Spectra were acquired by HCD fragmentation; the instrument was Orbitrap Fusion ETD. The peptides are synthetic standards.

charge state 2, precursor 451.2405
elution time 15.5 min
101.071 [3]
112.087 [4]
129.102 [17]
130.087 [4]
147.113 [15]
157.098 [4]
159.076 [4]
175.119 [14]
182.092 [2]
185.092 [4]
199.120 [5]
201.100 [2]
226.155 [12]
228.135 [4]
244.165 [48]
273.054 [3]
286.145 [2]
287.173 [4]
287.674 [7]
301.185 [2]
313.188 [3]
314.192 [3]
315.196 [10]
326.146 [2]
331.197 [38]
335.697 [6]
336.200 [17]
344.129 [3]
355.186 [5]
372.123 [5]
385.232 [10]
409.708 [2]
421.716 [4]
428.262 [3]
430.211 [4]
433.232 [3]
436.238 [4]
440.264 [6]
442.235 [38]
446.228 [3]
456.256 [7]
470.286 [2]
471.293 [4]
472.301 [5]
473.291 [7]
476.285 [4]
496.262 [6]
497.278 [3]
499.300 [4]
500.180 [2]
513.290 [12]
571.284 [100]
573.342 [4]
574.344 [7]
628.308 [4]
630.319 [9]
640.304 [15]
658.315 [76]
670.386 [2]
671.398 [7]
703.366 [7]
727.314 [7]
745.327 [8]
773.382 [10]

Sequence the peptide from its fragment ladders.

Precursor at m/z 451.2405 and 2+, hence neutral mass 900.466 Da.

Reading the y ions from the C-terminus, with water plus a proton (19.018) as the start:
y1 147.113: +128.095 = K
y2 244.165: +97.052 = P
y3 331.197: +87.032 = S
y4 446.228: +115.031 = D
y 703.366: +257.138 = maybe E + K, or R + T; order not shown
From the last y ion to the intact peptide (MH+): 198.11 = maybe P + T; order not shown

b series, read from the N-terminus, starting from a proton (1.007):
b 199.120: +198.113 = maybe P + T; order not shown
b 456.256: +257.136 = maybe A + W, or E + K, or R + T; order not shown
b 571.284: +115.028 = D
b 658.315: +87.031 = S
Beyond the last b ion, up to the whole peptide (MH+, less water): 225.15 = maybe K + P; order not shown

What the steps support is [198.113][257.136]DSPK; they leave the rest open.

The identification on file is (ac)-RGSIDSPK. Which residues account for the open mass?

The gap of 198.113 is (ac)-R, calculated 198.112.
The gap of 257.136 is GSI, calculated 257.138.
The peptide's calculated mass is 900.466 Da.

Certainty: good, 85%
Fragment ions:
imm(R-NH3) 112.09
y1-H2O 129.10
y1-NH3 130.09
y1 147.11
int. SP-CO 157.10
int. SP 185.09
b1 199.12
y2-H2O 226.16
y2 244.17
b5²⁺ 286.15
y3-H2O 313.19
b3-NH3 326.15
y3 331.20
a4 428.26
parent-H2O²⁺ 442.24
y4 446.23
b4 456.26
b5 571.28
a6 630.32
b6-H2O 640.30
b6 658.32
y7 703.37